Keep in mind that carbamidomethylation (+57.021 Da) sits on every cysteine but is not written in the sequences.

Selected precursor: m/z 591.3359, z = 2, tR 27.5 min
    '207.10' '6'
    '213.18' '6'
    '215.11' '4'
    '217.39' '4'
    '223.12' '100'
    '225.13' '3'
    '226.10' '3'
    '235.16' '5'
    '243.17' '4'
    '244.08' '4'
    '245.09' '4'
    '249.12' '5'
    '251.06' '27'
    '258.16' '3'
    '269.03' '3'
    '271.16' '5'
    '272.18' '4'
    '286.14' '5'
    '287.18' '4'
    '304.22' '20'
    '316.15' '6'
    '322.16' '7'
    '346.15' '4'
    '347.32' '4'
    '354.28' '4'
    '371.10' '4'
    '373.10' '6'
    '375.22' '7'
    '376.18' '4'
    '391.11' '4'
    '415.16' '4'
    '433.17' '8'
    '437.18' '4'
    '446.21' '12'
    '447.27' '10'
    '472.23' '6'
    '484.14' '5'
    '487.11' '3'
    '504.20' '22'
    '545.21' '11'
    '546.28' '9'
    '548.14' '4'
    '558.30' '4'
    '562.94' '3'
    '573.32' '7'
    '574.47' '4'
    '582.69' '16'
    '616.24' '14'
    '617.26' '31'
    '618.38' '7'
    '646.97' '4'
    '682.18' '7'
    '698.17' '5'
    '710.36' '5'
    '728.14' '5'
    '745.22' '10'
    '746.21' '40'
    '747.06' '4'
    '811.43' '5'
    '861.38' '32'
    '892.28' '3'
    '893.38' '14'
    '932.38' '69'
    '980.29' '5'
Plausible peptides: {"RDVIPETPVR": "90%"}
Theoretical neutral mass: 1180.6564 Da
Precursor mass error: +0.7 ppm
Share of listed intensity explained: 8%
Bonds covered: 2 of 9
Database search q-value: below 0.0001
Protein match: Uncharacterized HTH-type transcriptional regulator YvaP (yvaP, O32238)
Species: Bacillus subtilis
Residues the ladder does not order: R1-I4, P5-E6, T7-R10
Peaks accounted for: y4 472.23, b4 484.14, b6 710.36, y8-NH3 893.38, b9²⁺ or y9-H2O²⁺ 504.20

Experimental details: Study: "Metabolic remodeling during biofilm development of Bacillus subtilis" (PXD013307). Organism(s): Bacillus subtilis subsp. subtilis NCIB 3610 = ATCC 6051 = DSM 10. Sample conditions: strain: NCIB 3610; material: pellicle biofilm cells; time: 28 h. Proteolysis: trypsin. Ion dissociation was performed by HCD. The fragment scans are low resolution (about ±0.5 m/z).